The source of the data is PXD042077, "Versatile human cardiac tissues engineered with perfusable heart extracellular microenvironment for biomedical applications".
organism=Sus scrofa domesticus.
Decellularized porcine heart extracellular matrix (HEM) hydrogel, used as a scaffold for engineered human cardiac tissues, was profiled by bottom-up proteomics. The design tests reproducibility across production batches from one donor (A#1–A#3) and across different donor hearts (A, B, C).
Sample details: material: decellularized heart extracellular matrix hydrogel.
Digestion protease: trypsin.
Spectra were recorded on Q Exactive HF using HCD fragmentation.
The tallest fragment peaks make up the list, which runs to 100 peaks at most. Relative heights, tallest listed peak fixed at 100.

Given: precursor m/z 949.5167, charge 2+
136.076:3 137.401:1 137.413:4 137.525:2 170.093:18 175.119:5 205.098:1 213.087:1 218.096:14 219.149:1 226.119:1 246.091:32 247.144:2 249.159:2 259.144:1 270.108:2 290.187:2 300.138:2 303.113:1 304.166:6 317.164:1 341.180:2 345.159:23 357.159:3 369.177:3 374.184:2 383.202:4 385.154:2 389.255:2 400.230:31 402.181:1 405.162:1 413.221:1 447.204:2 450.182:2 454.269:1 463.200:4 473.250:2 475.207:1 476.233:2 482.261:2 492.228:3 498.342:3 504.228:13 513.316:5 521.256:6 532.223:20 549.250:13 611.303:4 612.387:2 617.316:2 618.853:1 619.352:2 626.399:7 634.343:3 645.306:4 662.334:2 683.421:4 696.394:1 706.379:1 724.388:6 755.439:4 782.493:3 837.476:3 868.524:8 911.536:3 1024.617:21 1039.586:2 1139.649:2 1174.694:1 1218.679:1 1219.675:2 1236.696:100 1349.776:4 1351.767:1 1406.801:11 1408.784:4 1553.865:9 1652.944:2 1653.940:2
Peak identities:
y1 +R	175.119
y3 +PQ	400.230
y4 +I	513.316
y5 +L	626.399
y6 +E	755.439
y7 +L	868.524
y9 +GV	1024.617
y10 +D	1139.649
y11 +P	1236.696
y11 2+	618.853
y12 +I	1349.776
y13 +G	1406.801
y14 +F	1553.865
y15 +V	1652.944
b2 +[+57.0215]-GM	246.091
b3 +V	345.159
b4 +F	492.228
b5 +G	549.250
b6 +I	662.334
y3-NH3	383.202
y11-H2O	1218.679
y11-NH3	1219.675
a2	218.096
a3	317.164
a5	521.256
a6	634.343
FG internal	205.098
PD internal	213.087
VF-CO internal	219.149
PQ internal	226.119
VF internal	247.144
PDG internal	270.108
VFG internal	304.166
PDGV internal	369.177
PDGVL internal	482.261
PDGVLE internal	611.303
y11 2+ iso1	619.352
y15 iso1	1653.940
Putative peptide: [+57.0215]-GMVFGIPDGVLELIPQR
Estimated confidence: 0.65
Alternatives: GM[+57.0215]VFGIPDGVLELIPQR - 0.05; something unlisted - 0.30
Too few site-determining ions to place the modification firmly.
Neutral mass: 1897.019 Da